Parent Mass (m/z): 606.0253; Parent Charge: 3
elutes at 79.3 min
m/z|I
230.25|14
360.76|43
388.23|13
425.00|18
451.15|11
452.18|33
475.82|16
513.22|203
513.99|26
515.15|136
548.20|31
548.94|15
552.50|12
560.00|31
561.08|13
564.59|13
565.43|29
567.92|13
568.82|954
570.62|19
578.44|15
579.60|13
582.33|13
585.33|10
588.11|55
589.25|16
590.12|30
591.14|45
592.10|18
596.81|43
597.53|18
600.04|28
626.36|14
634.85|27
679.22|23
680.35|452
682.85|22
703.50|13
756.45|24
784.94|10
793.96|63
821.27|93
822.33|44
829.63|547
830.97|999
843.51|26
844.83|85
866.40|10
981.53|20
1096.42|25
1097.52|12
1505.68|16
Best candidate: (tmtpro)-FLDWTELK(tmtpro)R 0.99
Mods: a TMTpro tag on the N-terminus and a TMTpro tag on K8; Monoisotopic mass: 1815.0540 Da; Backbone bonds with an ion: 6 of 8; Protein: Supervillin (SVIL, O95425); Residues: 1679-1687; Precursor neutral mass: 1815.054 Da
Matched peaks: y3++ at 360.76, y6++ at 568.82, y8++ at 682.85, b1 at 452.18, b2 at 565.43, b3 at 680.35, b4 at 866.40, b6 at 1096.42, b8++ at 821.27, y6-H2O++ at 560.00, precursor-H2O+++ at 600.04, b6 iso1 at 1097.52

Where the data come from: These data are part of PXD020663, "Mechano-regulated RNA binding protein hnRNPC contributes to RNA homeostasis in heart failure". This one is from Homo sapiens. Protease for the digest: trypsin. Precursors were fragmented using CID; instrument: Orbitrap Fusion Lumos. Fragment masses are of low resolution, good to about 0.5 m/z.